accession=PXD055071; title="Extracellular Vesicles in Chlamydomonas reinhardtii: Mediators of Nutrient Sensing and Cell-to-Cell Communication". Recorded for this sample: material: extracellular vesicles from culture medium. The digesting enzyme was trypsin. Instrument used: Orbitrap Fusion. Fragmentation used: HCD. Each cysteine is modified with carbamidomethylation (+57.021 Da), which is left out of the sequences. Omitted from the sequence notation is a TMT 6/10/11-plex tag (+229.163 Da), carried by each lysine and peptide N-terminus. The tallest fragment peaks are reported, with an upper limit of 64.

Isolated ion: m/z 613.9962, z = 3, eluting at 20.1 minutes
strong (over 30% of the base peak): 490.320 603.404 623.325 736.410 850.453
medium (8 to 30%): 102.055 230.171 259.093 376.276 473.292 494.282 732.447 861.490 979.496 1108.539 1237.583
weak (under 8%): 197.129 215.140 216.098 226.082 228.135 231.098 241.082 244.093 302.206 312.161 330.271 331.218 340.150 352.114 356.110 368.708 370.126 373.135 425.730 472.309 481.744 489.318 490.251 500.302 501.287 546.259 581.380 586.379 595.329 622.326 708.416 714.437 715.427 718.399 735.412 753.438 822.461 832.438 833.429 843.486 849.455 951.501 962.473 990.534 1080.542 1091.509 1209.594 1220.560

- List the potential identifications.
  #1 TYELNEEEINK (confident, 99%)

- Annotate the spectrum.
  [(102.055, "immonium E"), (216.098, "internal-NE-28"), (226.082, "internal-NE-18"), (228.135, "internal-LN"), (230.171, "tag ion"), (231.098, "internal-EE-28"), (241.082, "internal-EE-18"), (244.093, "internal-NE"), (259.093, "internal-EE"), (302.206, "y3^2"), (331.218, "b1"), (373.135, "internal-NEE"), (376.276, "y1"), (472.309, "y2-18"), (473.292, "y2-17"), (490.320, "y2"), (494.282, "b2"), (586.379, "y3-17"), (595.329, "a3"), (603.404, "y3"), (623.325, "b3"), (708.416, "a4"), (714.437, "y4-18"), (715.427, "y4-17"), (718.399, "b4-18"), (732.447, "y4"), (736.410, "b4"), (822.461, "a5"), (832.438, "b5-18"), (833.429, "b5-17"), (843.486, "y5-18"), (850.453, "b5"), (861.490, "y5"), (951.501, "a6"), (962.473, "b6-17"), (979.496, "b6"), (990.534, "y6"), (1080.542, "a7"), (1091.509, "b7-17"), (1108.539, "b7"), (1209.594, "a8"), (1220.560, "b8-17"), (1237.583, "b8")]

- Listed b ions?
  b1, b2, b3, b4, b5, b6, b7 and b8.